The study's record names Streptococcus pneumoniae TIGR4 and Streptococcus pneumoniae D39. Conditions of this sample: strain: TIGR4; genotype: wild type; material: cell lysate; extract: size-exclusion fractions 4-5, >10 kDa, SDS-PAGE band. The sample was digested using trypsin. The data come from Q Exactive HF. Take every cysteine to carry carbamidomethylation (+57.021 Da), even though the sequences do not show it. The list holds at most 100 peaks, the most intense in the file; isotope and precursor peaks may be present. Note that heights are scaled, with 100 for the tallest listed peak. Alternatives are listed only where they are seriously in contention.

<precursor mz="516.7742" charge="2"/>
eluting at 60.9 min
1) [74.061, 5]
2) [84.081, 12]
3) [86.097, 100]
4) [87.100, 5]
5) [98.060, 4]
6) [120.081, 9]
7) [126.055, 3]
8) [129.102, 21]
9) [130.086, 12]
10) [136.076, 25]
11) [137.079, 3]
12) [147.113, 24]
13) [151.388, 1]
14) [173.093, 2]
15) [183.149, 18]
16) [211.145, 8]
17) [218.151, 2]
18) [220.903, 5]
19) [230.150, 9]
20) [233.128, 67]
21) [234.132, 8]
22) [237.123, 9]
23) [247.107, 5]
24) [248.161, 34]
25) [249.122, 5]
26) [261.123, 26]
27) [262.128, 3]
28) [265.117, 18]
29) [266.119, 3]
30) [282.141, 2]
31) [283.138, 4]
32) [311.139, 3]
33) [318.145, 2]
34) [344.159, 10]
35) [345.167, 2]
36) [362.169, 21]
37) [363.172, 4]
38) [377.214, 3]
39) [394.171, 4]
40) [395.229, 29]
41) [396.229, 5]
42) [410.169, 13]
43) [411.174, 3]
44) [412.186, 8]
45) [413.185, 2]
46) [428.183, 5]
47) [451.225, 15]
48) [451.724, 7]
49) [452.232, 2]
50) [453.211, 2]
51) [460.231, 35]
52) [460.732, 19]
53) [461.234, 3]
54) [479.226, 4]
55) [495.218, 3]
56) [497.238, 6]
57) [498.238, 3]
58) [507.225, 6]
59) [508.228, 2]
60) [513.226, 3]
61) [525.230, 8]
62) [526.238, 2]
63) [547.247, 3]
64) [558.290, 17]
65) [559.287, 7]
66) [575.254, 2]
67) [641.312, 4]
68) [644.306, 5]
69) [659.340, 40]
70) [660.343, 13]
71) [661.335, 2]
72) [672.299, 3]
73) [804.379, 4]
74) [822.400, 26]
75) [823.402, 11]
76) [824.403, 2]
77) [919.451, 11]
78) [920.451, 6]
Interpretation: IPYTYFTK
Estimated probability: 99%
Competing matches: none found
Mods: none
Backbone bonds with an ion: 7 of 7
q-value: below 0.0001
From protein: Oxidoreductase, pyridine nucleotide-disulfide, class I (SPD_1415, A0A0H2ZMK9)
Residues: 413-420
Protein's organism: Streptococcus pneumoniae
Observed mass: 1031.534 Da
Order not fixed by the main ion series: none
Fragment ions:
mz,ion
74.061,T immonium
84.081,K-NH3 immonium
86.097,L/I immonium
87.100,L/I immonium isotope
120.081,F immonium
129.102,y1-H2O+
130.086,y1-NH3+
136.076,Y immonium
137.079,Y immonium isotope
147.113,y1+
183.149,a2+
211.145,b2+
230.150,y2-H2O+
233.128,internal PY-CO
234.132,internal PY-CO isotope
237.123,internal YT-CO
247.107,internal YT-H2O
248.161,y2+
249.122,internal FT
261.123,internal PY
262.128,internal PY isotope
265.117,internal YT
266.119,internal YT isotope
311.139,internal YF
344.159,internal PYT-H2O
362.169,internal PYT
363.172,internal PYT isotope
377.214,y3-H2O+
395.229,y3+
396.229,y3+ isotope
410.169,internal YTY-H2O
411.174,internal YTY-H2O isotope
412.186,internal TYF
428.183,internal YTY
451.225,y7-H2O++
451.724,y7-H2O++ isotope
460.231,y7++
460.732,y7++ isotope
461.234,y7++ 2nd isotope
525.230,internal PYTY
526.238,internal PYTY isotope
558.290,y4+
659.340,y5+
660.343,y5+ isotope
672.299,internal PYTYF
822.400,y6+
823.402,y6+ isotope
824.403,y6+ 2nd isotope
919.451,y7+
920.451,y7+ isotope